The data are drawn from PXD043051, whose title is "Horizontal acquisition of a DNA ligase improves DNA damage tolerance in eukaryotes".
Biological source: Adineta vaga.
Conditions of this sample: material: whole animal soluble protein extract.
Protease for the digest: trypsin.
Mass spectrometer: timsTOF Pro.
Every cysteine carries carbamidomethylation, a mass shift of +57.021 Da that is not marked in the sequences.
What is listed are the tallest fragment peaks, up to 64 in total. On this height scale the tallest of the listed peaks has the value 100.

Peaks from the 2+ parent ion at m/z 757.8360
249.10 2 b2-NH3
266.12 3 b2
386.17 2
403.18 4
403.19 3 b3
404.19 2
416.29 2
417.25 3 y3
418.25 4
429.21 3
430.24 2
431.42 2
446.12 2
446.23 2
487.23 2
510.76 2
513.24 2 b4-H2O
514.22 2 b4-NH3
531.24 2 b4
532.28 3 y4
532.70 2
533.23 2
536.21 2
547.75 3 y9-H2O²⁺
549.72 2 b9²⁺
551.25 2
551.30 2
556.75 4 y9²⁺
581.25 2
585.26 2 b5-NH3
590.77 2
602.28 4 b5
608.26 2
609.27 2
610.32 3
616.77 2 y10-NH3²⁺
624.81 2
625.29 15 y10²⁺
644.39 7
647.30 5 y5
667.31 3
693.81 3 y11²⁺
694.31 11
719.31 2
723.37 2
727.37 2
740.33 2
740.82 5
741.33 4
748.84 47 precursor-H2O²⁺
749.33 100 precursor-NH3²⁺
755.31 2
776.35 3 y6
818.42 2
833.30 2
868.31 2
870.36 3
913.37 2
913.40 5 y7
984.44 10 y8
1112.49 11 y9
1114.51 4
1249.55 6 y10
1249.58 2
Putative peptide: QHHQAHEDDIER
How sure: 99%
Chemical formula: C61H91N23O23 | Calculated mass: 1513.6658 Da | Precursor error: -5.5 ppm | Explained intensity: 69% | Bonds covered: 9 of 11 | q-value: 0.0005 | Precursor neutral mass: 1513.657 Da | Stretches of unproven order: I10-R12